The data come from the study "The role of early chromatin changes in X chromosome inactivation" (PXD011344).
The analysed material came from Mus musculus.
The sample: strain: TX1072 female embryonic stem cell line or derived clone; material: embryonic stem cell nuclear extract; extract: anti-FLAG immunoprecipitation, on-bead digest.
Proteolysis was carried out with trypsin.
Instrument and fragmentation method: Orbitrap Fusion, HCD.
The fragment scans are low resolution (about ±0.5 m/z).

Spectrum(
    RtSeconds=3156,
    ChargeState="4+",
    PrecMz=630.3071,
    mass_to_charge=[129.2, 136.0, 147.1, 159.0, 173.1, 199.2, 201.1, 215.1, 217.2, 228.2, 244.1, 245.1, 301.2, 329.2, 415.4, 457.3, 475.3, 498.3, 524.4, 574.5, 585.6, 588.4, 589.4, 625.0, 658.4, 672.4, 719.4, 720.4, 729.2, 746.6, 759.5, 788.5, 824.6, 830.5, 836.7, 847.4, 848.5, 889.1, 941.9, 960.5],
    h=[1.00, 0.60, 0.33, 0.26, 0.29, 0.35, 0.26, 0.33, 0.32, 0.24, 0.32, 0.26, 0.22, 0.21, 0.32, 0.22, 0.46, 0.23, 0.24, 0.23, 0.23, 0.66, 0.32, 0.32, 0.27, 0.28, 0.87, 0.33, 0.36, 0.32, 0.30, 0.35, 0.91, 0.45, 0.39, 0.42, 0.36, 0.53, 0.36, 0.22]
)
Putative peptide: VKDQEEELDEQAGSIQMLEQAK (99%)
Modifications: none | Chemical formula: C104H172N28O42S | Mass error: +3.5 ppm | Share of listed intensity explained: 43% | Cleavages seen: 9 of 21 | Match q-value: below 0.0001 | Taxon: Mus musculus | Order not shown by the fragments: V1-K2, D3-Q11, A12-G13, E19-A21
Assignments: 147.1 = y1 +K, 475.3 = y4 +EQA, 588.4 = y5 +L, 719.4 = y6 +M, 847.4 = y7 +Q, 960.5 = y8 +I, 524.4 = y9++ +S, 228.2 = b2 +VK, 672.4 = b11++, 836.7 = b15++, 129.2 = y1-H2O, 201.1 = y2-NH3, 329.2 = y3-NH3, 457.3 = y4-H2O, 589.4 = y5 M+1, 720.4 = y6 M+1